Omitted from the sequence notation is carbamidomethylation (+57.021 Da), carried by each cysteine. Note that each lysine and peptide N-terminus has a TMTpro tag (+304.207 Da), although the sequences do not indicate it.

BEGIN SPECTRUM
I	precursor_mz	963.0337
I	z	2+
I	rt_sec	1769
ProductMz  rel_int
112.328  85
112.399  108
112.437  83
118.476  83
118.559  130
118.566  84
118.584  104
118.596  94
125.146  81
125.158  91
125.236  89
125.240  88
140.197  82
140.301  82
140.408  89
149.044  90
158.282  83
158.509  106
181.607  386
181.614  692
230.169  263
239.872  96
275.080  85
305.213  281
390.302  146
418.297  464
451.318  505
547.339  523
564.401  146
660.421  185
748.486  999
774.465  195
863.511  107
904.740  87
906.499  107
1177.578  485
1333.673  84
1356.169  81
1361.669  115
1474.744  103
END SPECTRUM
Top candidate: LEINCQDPSIK
Conf.: 0.99
PTMs: only the fixed ones; Formula: C71[13C]14H143N17[15N]4O26S; Theoretical neutral mass: 1924.0585 Da; Matched intensity: 57%; Bond coverage: 8 of 10; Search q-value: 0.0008; From protein: Protein BANP (BANP, Q8N9N5); Location: 44-54; Order not shown by the fragments: C5-Q6, P8-S9
Peaks accounted for:
* 451.318 = y1
* 564.401 = y2
* 748.486 = y4
* 863.511 = y5
* 418.297 = b1
* 547.339 = b2
* 660.421 = b3
* 774.465 = b4
* 1177.578 = b7
* 1361.669 = b9
* 1474.744 = b10
* 390.302 = a1
* 1333.673 = a9
* 275.080 = internal NC
* 305.213 = tag ion

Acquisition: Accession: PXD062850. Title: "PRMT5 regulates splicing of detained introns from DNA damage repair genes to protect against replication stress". Organism: Homo sapiens. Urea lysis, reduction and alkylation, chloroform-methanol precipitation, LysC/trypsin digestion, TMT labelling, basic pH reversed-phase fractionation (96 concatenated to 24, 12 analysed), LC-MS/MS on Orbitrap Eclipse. Digest: trypsin. These are HCD spectra acquired on Orbitrap Eclipse.